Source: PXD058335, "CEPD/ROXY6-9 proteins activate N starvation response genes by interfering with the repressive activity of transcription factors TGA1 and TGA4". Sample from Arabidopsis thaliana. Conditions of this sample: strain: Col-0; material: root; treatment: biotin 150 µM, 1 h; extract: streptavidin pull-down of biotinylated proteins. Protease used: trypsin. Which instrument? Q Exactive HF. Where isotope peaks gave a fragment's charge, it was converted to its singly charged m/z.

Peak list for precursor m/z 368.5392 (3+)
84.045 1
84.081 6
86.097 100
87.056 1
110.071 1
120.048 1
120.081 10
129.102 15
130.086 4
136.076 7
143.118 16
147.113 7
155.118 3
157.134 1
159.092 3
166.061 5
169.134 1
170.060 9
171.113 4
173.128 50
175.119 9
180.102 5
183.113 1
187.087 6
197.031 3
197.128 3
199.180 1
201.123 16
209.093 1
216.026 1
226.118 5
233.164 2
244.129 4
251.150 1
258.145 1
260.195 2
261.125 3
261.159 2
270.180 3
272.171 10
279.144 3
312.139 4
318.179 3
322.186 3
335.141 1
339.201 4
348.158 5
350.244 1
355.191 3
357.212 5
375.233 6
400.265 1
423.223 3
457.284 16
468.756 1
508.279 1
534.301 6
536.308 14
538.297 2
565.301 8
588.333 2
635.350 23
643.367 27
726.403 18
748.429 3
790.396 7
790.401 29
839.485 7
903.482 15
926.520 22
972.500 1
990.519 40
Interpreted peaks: 175.12 is y1+ +R; 272.17 is y2+ +P; 400.27 is y3+ +K; 457.28 is y4+ +G; 643.37 is y5+ +W; 322.19 is y5++; 790.40 is y6+ +M[+15.9949]; 903.48 is y7+ +L; 990.52 is y8+ +S; 201.12 is b2+ +LS; 726.40 is y6-CH4SO+; 839.49 is y7-CH4SO+; 926.52 is y8-CH4SO+; 972.50 is y8-H2O+; 183.11 is b2-H2O+; 173.13 is a2+; 261.13 is internal LM[+15.9949]; 348.16 is internal SLM[+15.9949]; 84.08 is imm(K-NH3); 86.10 is imm(L/I); 159.09 is imm(W)
Best candidate: LSLM[+15.9949]WGKPR
Confidence: firm
Not ruled out: none found
Theoretical neutral mass: 1102.5957 Da | Error: +0.0 ppm | Matched intensity: 62% | Backbone bonds with an ion: 8 of 8 | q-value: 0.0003 | Residues whose order the peaks leave open: none